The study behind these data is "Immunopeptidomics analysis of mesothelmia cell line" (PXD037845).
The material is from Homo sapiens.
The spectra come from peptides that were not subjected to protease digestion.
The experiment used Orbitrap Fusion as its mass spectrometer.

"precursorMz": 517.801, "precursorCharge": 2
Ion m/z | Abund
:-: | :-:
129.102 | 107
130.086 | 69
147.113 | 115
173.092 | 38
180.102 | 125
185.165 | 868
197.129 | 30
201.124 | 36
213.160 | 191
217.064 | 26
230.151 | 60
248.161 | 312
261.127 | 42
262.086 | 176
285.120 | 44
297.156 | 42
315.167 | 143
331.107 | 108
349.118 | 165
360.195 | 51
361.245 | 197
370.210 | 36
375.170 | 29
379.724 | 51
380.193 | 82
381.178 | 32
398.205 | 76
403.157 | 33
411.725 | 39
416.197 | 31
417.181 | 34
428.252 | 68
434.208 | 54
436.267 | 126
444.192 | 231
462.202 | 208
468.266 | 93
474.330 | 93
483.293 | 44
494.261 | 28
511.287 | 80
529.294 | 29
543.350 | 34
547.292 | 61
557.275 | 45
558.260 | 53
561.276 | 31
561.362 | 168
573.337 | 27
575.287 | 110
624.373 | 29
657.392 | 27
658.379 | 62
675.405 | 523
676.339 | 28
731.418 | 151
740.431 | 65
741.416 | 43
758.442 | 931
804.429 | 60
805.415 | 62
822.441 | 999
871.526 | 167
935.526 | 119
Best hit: VIM[Oxidation]NSLITK
Reliability: near certain, 99%
Elemental formula: C45H83N11O14S
Fragment annotation: y1-18 = 129.10, y1-17 = 130.09, y1 = 147.11, a2 = 185.17, int. SL = 201.12, b2 = 213.16, y2-18 = 230.15, y2 = 248.16, int. IM[Oxidation] = 261.13, int. M[Oxidation]N = 262.09, int. NSL-18 = 297.16, int. NSL = 315.17, int. M[Oxidation]NS-18 = 331.11, int. M[Oxidation]NS = 349.12, b3 = 360.20, y3 = 361.25, int. IM[Oxidation]N = 375.17, y7-64^2 = 379.72, y7^2 = 411.73, int. NSLI = 428.25, y8-64^2 = 436.27, int. IM[Oxidation]NS = 462.20, y8^2 = 468.27, y4 = 474.33, y5-18 = 543.35, b5 = 561.28, y5 = 561.36, y6-18 = 657.39, y6-17 = 658.38, y6 = 675.41, y7-64 = 758.44, y7-18 = 804.43, y7-17 = 805.42, y7 = 822.44, y8-64 = 871.53, y8 = 935.53